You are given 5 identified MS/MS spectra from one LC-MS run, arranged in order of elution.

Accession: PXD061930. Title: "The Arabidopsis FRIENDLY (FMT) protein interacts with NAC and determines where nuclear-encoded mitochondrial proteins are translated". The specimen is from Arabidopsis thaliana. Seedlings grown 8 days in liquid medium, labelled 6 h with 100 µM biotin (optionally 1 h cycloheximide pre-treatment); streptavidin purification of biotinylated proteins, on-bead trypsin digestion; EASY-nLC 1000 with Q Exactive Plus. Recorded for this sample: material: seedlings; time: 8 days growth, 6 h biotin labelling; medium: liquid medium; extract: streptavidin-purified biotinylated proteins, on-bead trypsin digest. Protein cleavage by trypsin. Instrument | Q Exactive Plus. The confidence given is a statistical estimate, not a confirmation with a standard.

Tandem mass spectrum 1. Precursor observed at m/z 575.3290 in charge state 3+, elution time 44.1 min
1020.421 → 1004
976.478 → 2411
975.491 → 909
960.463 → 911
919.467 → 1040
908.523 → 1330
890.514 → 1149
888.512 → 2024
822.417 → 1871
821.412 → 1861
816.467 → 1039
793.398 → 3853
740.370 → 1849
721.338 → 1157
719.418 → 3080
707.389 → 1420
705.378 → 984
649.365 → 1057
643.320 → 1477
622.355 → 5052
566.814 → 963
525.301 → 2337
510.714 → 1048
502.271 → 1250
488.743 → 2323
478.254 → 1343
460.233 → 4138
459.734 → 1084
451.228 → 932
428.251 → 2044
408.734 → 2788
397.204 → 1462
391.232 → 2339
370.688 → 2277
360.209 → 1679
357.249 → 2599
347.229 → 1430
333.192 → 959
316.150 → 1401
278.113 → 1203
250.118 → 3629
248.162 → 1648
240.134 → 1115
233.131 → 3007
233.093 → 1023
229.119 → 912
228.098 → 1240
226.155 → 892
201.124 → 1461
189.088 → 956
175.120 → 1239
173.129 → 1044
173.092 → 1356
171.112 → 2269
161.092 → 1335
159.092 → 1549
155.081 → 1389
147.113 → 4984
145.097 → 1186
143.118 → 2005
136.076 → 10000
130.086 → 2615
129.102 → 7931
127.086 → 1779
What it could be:
#1 VAEKPKAPSPPPPPPSK: 90%
Peak labels:
129.10	y1-H2O+
622.36	y6+
147.11	y1+
719.42	y7+
408.73	y8++
130.09	y1-NH3+
525.30	b5+
171.11	b2+
428.25	b4+
143.12	a2+
360.21	y7++
908.52	b9+
890.51	b9-H2O+
816.47	y8+

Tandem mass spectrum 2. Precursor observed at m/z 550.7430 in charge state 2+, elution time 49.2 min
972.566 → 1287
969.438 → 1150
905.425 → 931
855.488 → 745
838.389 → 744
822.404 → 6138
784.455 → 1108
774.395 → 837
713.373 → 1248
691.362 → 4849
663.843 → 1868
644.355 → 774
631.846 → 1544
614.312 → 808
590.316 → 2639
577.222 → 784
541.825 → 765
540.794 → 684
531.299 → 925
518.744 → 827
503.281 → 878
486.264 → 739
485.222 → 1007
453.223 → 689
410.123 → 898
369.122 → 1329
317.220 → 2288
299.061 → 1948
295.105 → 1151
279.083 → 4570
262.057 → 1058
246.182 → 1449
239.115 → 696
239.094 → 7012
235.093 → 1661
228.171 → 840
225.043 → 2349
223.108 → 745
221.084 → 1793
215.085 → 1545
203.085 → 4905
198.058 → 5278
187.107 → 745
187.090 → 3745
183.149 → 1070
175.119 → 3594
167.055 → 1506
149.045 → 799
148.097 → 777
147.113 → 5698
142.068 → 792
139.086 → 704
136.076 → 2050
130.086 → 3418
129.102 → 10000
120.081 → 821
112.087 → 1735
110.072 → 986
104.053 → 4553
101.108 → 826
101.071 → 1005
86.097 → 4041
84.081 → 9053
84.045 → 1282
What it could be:
#1 MM(ox)MTSGEAVK: 98%
Peak labels:
129.10	y1-H2O+
84.08	imm K-NH3
822.40	y8+
147.11	y1+
691.36	y7+
279.08	b2+
104.05	imm M
130.09	y1-NH3+
590.32	y6+
317.22	y3+
215.09	b2-CH4SO+
246.18	y2+
84.05	imm E-H2O
969.44	y9+
485.22	y9++
410.12	b3+
503.28	y5+
228.17	y2-H2O+
518.74	precursor-CH4SO++
101.11	imm K
453.22	y9-CH4SO++

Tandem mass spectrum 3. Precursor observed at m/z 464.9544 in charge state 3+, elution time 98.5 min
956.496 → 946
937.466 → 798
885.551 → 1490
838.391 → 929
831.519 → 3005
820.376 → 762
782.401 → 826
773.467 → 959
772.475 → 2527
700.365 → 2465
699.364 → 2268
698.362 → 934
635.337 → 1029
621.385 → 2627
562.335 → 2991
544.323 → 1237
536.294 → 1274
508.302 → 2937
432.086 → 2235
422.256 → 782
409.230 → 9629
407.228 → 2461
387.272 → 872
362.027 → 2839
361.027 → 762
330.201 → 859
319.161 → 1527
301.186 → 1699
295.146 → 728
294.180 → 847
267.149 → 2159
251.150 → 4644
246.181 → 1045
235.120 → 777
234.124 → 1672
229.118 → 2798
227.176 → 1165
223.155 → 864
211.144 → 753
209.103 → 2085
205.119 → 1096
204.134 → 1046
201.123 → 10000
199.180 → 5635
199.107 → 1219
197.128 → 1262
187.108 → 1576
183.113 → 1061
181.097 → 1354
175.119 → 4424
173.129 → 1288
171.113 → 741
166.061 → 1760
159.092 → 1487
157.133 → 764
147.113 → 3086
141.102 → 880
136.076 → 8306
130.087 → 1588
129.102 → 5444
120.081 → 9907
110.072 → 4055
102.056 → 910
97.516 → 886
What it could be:
#1 LHPTLPLLVPHR: 99%
Peak labels:
409.23	y3+
251.15	b2+
175.12	y1+
110.07	imm H
831.52	y7+
562.34	b5+
508.30	y4+
621.39	y5+
772.48	b7+
885.55	b8+
544.32	b5-H2O+
205.12	y3++
223.16	a2+
330.20	b6++

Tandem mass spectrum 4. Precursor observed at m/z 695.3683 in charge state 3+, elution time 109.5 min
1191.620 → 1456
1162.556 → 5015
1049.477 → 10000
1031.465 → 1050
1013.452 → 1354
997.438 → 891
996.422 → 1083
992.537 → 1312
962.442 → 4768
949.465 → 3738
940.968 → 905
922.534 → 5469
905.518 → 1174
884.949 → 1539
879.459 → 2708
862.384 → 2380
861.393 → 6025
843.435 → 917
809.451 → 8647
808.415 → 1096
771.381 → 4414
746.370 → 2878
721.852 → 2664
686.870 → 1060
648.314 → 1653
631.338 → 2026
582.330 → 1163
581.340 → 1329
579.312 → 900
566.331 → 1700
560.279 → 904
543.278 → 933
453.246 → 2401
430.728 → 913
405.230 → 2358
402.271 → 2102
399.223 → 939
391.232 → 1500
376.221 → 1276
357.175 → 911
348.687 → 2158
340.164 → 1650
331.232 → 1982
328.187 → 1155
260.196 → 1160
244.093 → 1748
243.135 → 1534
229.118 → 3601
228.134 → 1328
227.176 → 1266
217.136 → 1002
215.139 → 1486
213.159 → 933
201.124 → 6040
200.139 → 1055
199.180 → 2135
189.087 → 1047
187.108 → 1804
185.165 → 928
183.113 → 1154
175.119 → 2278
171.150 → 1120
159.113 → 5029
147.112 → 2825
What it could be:
#1 DLKPQNLLLSTDDNDAALK: 99%
Peak labels:
1049.48	y10+
809.45	b7+
201.12	a2+
861.39	y8+
922.53	b8+
1162.56	y11+
962.44	y9+
229.12	b2+
746.37	y7+
147.11	y1+
453.25	int. PQNL
405.23	b7++
348.69	b6++
199.18	int. LL-CO
402.27	y4+
631.34	y6+
331.23	y3+
566.33	int. PQNLL
340.16	int. PQN
228.13	int. NL
227.18	int. LL
905.52	b8-NH3+
582.33	b5+
260.20	y2+
200.14	int. NL-CO
1031.47	y10-H2O+
189.09	int. ST

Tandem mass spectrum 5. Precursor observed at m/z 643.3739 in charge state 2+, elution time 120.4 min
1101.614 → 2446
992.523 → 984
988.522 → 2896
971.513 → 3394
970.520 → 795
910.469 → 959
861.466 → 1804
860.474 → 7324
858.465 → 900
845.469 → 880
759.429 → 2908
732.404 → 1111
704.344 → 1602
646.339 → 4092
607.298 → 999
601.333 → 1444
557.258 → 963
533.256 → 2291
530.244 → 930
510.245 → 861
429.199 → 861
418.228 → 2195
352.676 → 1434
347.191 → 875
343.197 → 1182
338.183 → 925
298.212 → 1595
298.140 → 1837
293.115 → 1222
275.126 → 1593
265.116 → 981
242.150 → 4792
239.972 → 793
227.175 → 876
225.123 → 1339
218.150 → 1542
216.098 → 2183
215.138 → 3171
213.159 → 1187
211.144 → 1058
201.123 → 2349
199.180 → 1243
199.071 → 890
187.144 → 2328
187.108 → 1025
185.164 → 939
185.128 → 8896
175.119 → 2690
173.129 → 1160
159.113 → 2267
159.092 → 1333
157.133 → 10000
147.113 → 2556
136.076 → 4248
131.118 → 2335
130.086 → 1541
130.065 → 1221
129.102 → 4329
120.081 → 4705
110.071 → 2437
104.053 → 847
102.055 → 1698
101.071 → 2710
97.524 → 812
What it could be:
#1 AILQTILDAEAK: 99%
Peak labels:
157.13	a2+
185.13	b2+
860.47	y8+
242.15	int. LQ
129.10	y1-H2O+
646.34	y6+
971.51	y9-NH3+
215.14	int. TI
759.43	y7+
988.52	y9+
101.07	imm Q
147.11	y1+
1101.61	y10+
201.12	y2-NH3+
187.14	int. TI-CO
533.26	y5+
418.23	y4+
102.06	imm E
298.21	b3+
218.15	y2+
130.09	y1-NH3+
199.18	int. IL-CO
343.20	int. LQT
227.18	int. IL
347.19	y3+
429.20	int. LDAE
970.52	y9-H2O+